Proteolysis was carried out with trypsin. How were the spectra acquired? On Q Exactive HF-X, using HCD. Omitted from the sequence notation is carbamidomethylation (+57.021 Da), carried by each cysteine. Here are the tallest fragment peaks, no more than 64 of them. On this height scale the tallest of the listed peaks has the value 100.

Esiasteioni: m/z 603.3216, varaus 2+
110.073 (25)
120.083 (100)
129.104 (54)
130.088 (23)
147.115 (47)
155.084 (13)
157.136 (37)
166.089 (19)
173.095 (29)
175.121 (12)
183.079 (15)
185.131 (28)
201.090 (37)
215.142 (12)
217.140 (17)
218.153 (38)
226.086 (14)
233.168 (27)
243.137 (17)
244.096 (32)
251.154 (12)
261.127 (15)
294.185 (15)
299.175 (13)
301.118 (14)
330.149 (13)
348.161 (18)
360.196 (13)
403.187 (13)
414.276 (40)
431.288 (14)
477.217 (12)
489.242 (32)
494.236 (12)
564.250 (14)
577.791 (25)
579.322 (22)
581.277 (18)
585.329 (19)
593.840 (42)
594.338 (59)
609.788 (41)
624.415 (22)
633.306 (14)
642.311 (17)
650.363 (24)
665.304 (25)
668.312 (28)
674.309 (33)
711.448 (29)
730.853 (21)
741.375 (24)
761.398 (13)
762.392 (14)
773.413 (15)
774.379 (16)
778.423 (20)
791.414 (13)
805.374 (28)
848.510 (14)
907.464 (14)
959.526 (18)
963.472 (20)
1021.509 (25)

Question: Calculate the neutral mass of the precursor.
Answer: Evaluating 2 × (m/z − 1.00728) gives 1204.629 Da.

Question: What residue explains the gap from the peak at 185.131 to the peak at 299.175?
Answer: The residue mass of asparagine (N) is 114.043, which matches the gap of 114.044.

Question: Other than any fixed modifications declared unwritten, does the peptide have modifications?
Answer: None.

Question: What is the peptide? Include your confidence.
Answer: LANEQAGEVFK - high

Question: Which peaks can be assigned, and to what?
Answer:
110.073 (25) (?)
120.083 (100) (imm F)
129.104 (54) (y1-H2O)
130.088 (23) (y1-NH3)
147.115 (47) (y1)
155.084 (13) (?)
157.136 (37) (a2)
166.089 (19) (?)
173.095 (29) (?)
175.121 (12) (?)
183.079 (15) (?)
185.131 (28) (b2)
201.090 (37) (?)
215.142 (12) (?)
217.140 (17) (?)
218.153 (38) (?)
226.086 (14) (?)
233.168 (27) (?)
243.137 (17) (?)
244.096 (32) (?)
251.154 (12) (?)
261.127 (15) (?)
294.185 (15) (y2)
299.175 (13) (b3)
301.118 (14) (?)
330.149 (13) (?)
348.161 (18) (?)
360.196 (13) (?)
403.187 (13) (?)
414.276 (40) (?)
431.288 (14) (?)
477.217 (12) (?)
489.242 (32) (?)
494.236 (12) (?)
564.250 (14) (?)
577.791 (25) (?)
579.322 (22) (y5)
581.277 (18) (?)
585.329 (19) (?)
593.840 (42) (?)
594.338 (59) (?)
609.788 (41) (?)
624.415 (22) (?)
633.306 (14) (?)
642.311 (17) (?)
650.363 (24) (y6)
665.304 (25) (?)
668.312 (28) (?)
674.309 (33) (?)
711.448 (29) (?)
730.853 (21) (?)
741.375 (24) (?)
761.398 (13) (y7-NH3)
762.392 (14) (?)
773.413 (15) (?)
774.379 (16) (?)
778.423 (20) (y7)
791.414 (13) (?)
805.374 (28) (?)
848.510 (14) (?)
907.464 (14) (y8)
959.526 (18) (?)
963.472 (20) (?)
1021.509 (25) (y9)
Likely co-fragmented peptide: QDLHSPLPVAK [z=2] - y2 218.153, b2 244.096, y4 414.276, b5 581.277, y6 624.415, y7 711.448, b7 791.414, y8 848.510